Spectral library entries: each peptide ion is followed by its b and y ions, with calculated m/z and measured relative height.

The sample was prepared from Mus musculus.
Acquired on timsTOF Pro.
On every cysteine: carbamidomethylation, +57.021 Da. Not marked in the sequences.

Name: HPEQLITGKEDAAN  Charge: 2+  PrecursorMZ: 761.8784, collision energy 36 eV
364.162 51 b3
390.162 50 y4
492.220 56 b4
519.205 36 y5
605.304 39 b5
647.299 40 y6
704.321 100 y7
718.388 77 b6
805.369 28 y8
819.436 35 b7
876.457 36 b8
918.453 35 y9
1004.552 19 b9
1031.537 19 y10

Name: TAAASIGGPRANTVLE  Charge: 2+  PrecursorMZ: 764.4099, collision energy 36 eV
402.198 87 b5
461.261 74 y4
515.282 70 b6
572.304 41 b7
629.325 100 b8
646.341 58 y6
882.479 37 b10
899.495 58 y8
956.516 10 y9
1013.537 27 y10
1067.559 52 b12

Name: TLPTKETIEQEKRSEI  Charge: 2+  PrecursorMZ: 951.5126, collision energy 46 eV
312.192 40 b3
504.278 28 y4
632.373 20 y5
670.377 85 b6
761.415 23 y6
771.425 7 b7
884.509 51 b8
1013.551 28 b9
1018.516 100 y8

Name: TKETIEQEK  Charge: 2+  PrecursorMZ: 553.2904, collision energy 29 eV
359.193 19 b3
404.214 14 y3
460.240 9 b4
533.257 20 y4
573.324 14 b5
646.341 35 y5
702.367 13 b6
747.388 53 y6
830.425 11 b7
876.431 100 y7
959.468 7 b8
1004.526 18 y8

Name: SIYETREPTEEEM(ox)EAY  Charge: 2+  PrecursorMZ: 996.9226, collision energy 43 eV
364.187 69 b3
382.161 26 y3
493.229 82 b4
529.196 49 y4
594.277 51 b5
658.239 68 y5
750.378 90 b6
787.281 53 y6
879.421 100 b7
916.324 61 y7
1077.521 69 b9

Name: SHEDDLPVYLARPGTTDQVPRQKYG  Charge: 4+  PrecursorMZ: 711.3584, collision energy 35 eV
354.141 53 b3
424.243 49 y7^2+
488.272 99 y8^2+
584.195 49 b5
596.309 100 y10^2+
697.279 59 b6
723.870 59 y13^2+
748.410 35 y6
837.440 67 y15^2+
847.478 34 y7
876.931 58 b16^2+
893.400 47 b8
893.982 49 y16^2+
975.513 76 y17^2+
975.537 47 y8
998.474 48 b18^2+
1025.047 67 y18^2+
1073.574 58 y19^2+

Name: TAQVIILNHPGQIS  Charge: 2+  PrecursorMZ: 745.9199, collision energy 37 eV
301.151 100 b3
400.219 34 b4
501.267 96 y5
513.303 74 b5
626.387 25 b6
638.326 47 y6
752.369 64 y7
865.453 75 y8
978.537 74 y9
1087.626 28 b10
1091.621 13 y10

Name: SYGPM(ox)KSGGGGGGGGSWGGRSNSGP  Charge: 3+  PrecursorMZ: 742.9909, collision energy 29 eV
308.124 24 b3
459.215 44 y9^2+
461.199 31 y5
502.731 21 y10^2+
526.727 26 b12^2+
531.242 40 y11^2+
552.212 25 b5
555.238 37 b13^2+
559.752 45 y12^2+
583.748 9 b14^2+
588.263 32 y13^2+
612.259 23 b15^2+
616.774 31 y14^2+
617.300 7 y6
645.284 27 y15^2+
655.775 31 b16^2+
674.322 27 y7
680.307 32 b6
702.306 18 y17^2+
730.817 29 y18^2+
731.343 100 y8
748.815 26 b17^2+
767.339 35 b7
777.326 45 b18^2+
805.836 20 b19^2+
824.361 21 b8
838.380 19 y20^2+
881.382 14 b9
883.887 40 b20^2+
917.422 41 y9
938.404 17 b10
960.424 28 y22^2+
984.424 23 b22^2+
988.935 73 y23^2+
995.425 20 b11
1004.454 19 y10
1027.940 26 b23^2+
1052.447 18 b12
1056.451 68 b24^2+
1061.476 11 y11

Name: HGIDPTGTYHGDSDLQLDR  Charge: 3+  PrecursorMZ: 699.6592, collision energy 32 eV
403.230 24 y3
423.199 31 b4
578.273 83 y10^2+
644.373 55 y5
659.805 32 y11^2+
727.303 87 b14^2+
779.368 46 b8
837.890 94 y15^2+
895.403 100 y16^2+
942.432 53 b9
951.945 99 y17^2+
980.456 71 y18^2+
1018.480 29 y9

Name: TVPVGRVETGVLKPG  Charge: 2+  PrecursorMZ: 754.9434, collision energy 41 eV
298.176 68 b3
301.187 64 y3
397.245 100 b4
570.361 53 y6
610.367 73 b6
838.478 77 b8
996.547 57 b10
1095.616 22 b11

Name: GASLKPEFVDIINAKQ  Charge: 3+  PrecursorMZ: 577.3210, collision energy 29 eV
343.713 30 y6^2+
346.208 37 y3
415.724 35 b8^2+
450.761 60 y8^2+
457.277 28 b5
460.251 27 y4
465.258 30 b9^2+
522.772 33 b10^2+
524.295 36 y9^2+
554.330 27 b6
573.336 50 y5
579.314 23 b11^2+
683.372 42 b7
686.420 57 y6
701.390 26 y12^2+
792.443 28 b15^2+
801.446 43 y7
801.448 77 y14^2+
830.441 100 b8
900.515 6 y8
929.509 19 b9
1044.536 49 b10

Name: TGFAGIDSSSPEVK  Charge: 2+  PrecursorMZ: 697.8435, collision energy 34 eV
306.145 57 b3
377.182 63 b4
434.203 65 b5
472.277 66 y4
559.309 78 y5
646.341 100 y6
662.314 20 b7
733.373 39 y7
749.346 37 b8
848.400 49 y8
1018.505 76 y10
1089.542 36 y11